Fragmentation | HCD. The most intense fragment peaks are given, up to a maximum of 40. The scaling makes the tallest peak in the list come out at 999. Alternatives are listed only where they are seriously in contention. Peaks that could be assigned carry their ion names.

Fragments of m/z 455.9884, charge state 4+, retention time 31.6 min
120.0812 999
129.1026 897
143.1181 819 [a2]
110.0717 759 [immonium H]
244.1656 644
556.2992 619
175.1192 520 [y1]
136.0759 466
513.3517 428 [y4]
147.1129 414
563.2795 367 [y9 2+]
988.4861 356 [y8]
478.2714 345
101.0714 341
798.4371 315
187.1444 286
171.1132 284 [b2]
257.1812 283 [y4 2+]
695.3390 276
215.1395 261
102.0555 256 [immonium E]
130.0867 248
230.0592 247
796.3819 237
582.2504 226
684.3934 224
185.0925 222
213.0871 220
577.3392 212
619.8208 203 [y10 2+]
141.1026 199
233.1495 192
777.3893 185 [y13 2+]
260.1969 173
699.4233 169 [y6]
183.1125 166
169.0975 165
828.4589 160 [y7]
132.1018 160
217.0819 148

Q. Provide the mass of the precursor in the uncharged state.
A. Applying (m/z − 1.00728) × 4 yields 1819.924 Da.

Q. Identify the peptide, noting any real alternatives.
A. VAPDTVIHC(+57.02)EGEPIKR
Probability correct: 99%